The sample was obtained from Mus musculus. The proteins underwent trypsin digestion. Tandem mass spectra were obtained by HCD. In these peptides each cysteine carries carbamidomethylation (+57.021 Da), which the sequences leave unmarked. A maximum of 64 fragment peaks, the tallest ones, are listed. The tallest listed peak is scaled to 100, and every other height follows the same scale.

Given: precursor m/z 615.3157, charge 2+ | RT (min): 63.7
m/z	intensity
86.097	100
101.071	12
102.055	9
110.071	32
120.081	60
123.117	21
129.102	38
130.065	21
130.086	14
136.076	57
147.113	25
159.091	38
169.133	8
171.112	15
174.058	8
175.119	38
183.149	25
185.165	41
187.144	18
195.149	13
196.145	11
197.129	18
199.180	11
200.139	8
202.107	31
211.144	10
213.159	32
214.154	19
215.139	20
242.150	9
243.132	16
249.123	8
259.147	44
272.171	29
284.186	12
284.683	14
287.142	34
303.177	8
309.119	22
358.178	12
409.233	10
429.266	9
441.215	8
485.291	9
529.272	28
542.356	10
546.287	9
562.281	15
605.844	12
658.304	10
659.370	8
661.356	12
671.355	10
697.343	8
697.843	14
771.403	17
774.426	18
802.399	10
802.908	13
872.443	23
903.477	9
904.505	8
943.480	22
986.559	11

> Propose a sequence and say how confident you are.
* (+26.02)-M(+15.99)LATLEPEQR: 90%

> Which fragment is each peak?
immonium L/I (86.097) | immonium Q (101.071) | immonium E (102.055) | b1 (174.058) | y1 (175.119) | a2 (259.147) | b2 (287.142) | y2 (303.177) | b3 (358.178) | b4-H2O (441.215) | y4 (529.272) | y6 (771.403) | y7 (872.443) | y8 (943.480)

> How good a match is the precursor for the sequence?
The calculated m/z is 615.3134, so the error is +3.8 ppm.

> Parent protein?
Delta-1-pyrroline-5-carboxylate synthase (Aldh18a1, Q9Z110), residues 376 to 385.